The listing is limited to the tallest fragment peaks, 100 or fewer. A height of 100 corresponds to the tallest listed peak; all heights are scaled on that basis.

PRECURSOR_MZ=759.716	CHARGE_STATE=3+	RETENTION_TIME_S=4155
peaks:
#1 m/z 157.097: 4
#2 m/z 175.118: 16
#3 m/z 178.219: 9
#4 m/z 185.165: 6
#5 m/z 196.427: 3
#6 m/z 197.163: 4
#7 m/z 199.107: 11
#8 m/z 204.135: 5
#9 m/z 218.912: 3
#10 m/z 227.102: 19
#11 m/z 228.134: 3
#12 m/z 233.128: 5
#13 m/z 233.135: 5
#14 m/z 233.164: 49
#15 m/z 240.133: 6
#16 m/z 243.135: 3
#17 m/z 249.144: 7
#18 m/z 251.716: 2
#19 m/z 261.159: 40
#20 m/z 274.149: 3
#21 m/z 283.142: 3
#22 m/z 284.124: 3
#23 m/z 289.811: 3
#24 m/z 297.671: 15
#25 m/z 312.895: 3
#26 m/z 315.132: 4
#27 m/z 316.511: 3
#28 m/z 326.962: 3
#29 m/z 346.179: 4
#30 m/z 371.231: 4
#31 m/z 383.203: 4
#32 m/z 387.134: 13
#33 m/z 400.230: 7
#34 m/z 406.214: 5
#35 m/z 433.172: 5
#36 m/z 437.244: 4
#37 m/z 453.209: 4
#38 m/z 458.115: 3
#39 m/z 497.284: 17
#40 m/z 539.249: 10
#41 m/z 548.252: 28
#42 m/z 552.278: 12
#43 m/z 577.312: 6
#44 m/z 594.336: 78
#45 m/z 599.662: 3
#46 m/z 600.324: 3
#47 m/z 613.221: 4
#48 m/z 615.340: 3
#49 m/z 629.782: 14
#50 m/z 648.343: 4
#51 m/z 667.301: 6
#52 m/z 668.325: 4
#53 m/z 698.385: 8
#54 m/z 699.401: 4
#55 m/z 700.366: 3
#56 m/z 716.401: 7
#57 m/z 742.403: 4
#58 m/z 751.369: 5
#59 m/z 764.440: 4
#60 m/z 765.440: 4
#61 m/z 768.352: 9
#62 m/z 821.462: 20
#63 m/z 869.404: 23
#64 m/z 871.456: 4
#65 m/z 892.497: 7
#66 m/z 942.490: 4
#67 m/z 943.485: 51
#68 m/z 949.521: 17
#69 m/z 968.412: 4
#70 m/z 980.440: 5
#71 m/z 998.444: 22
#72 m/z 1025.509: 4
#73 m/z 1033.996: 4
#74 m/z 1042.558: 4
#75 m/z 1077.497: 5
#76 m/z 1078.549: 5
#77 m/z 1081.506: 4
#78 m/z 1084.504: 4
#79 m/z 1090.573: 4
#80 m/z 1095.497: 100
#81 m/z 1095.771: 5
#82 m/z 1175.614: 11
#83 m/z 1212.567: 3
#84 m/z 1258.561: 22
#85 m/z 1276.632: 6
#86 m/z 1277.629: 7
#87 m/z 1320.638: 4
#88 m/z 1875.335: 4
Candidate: EKLTMLPEC[Carbamidomethyl]PEGAGGLPPPQR 99%
Mods: carbamidomethylation on C9
Formula: C98H161N27O31S2
Bond coverage: 13 of 20
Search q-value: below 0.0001
Fragment assignments: y1 (175.118) | int(GGL) (228.134) | b2-18 (240.133) | y4(2+) (249.144) | int(PEG) (284.124) | y5(2+) (297.671) | int(EGAG) (315.132) | int(LTM) (346.179) | b3 (371.231) | y3-17 (383.203) | int(PEC[Carbamidomethyl]) (387.134) | y3 (400.230) | y4 (497.284) | y5-17 (577.312) | y5 (594.336) | y13(2+) (668.325) | b6-18 (698.385) | b6 (716.401) | y7 (764.440) | y8 (821.462) | y9 (892.497) | b8 (942.490) | y10 (949.521) | y11 (1078.549) | b9-18 (1084.504) | y12 (1175.614)
Likely interfering peptide: IFYPETTDVYDR/2 at m/z 759.86, with b2 (261.159) | y3 (453.209) | y4 (552.278) | y5 (667.301) | b6 (751.369) | y6 (768.352) | y7 (869.404) | y8 (998.444) | y9 (1095.497) | y10 (1258.561)

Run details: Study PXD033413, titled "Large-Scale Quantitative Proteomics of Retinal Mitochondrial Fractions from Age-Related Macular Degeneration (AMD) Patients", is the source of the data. Derived from Homo sapiens. Conditions of this sample: material: retinal pigment epithelium, organelle-enriched fraction; clinical group: no AMD (Minnesota Grading System stage 1). Proteins were digested with trypsin. Instrument of acquisition: Orbitrap Fusion Lumos.